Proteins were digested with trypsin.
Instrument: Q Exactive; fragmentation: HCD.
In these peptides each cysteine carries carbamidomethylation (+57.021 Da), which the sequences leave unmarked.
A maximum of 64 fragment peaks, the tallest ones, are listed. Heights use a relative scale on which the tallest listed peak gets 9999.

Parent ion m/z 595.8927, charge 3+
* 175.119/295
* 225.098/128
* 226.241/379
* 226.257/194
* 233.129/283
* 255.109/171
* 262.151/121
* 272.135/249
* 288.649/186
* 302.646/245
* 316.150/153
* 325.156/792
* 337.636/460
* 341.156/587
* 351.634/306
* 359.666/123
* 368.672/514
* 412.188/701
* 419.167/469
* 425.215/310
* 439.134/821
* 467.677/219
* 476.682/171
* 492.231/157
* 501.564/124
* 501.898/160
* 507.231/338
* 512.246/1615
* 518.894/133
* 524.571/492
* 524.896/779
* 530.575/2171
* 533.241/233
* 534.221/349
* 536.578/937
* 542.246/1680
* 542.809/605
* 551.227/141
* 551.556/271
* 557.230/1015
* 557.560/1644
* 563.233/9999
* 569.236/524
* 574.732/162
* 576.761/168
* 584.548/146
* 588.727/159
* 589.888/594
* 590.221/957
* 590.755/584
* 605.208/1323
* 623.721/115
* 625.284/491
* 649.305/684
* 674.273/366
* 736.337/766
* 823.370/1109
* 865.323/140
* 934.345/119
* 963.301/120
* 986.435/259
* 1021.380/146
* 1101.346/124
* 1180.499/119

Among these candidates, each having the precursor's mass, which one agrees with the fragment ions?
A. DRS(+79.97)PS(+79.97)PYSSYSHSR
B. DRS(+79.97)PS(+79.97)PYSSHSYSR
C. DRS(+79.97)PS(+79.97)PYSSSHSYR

Option B. The b and y ion matches total 14 for A, 16 for B and 14 for C.

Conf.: 99%
Peak identities: {"y1": 175.12, "SH internal": 225.10, "b2-NH3": 255.11, "y2": 262.15, "b2": 272.14, "y5-H2O++": 316.15, "y5++": 325.16, "b3-H3PO4": 341.16, "b6-H3PO4++": 351.63, "y6-H2O++": 359.67, "y6++": 368.67, "y7++": 412.19, "y3": 425.22, "b3": 439.13, "b8-H3PO4++": 476.68, "y4": 512.25, "y9-H2O++": 533.24, "y9++": 542.25, "prec-H3PO4+++": 563.23, "y10-H3PO4++": 576.76, "b10-H3PO4++": 588.73, "prec-H2O+++": 589.89, "prec-NH3+++": 590.22, "b5-H3PO4": 605.21, "y11-H3PO4++": 625.28, "y5": 649.31, "y11++": 674.27, "y6": 736.34, "y7": 823.37, "b7-H3PO4": 865.32, "b7": 963.30, "y8": 986.44}